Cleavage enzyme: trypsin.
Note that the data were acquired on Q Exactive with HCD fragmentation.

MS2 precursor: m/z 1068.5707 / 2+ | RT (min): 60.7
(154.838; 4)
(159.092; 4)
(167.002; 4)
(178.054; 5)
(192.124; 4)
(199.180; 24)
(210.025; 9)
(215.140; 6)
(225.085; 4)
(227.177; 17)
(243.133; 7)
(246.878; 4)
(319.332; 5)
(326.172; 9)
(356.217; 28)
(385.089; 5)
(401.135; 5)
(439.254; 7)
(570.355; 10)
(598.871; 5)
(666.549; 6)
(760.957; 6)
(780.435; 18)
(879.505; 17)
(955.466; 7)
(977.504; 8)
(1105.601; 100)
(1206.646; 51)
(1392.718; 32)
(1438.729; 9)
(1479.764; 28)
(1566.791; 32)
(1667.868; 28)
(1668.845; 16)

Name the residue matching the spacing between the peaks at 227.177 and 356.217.
The gap equals 129.040 and corresponds to glutamate (E), which has a residue mass of 129.043.

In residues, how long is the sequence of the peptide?
19 amino acid residues.

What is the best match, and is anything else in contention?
{"LIELTSSWTPEVSSFRVGK": 0.99}

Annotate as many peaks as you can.
ion	m/z
imm W	159.092
a2	199.180
internal-LT	215.140
b2	227.177
internal-IE	243.133
internal-PEV	326.172
b3	356.217
b5	570.355
y7	780.435
y8	879.505
y10	1105.601
y11	1206.646
y12	1392.718
y13	1479.764
y14	1566.791

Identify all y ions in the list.
y7, y8, y10, y11, y12, y13 and y14.

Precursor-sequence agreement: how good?
Theoretical m/z 1068.5704; mass error +0.3 ppm.

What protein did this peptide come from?
Coilin (COIL, Q8RWK8), residues 430 to 448.

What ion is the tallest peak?
Ion: y10. m/z: 1105.601. Corresponds to the last 10 residues (PEVSSFRVGK), charge 1+.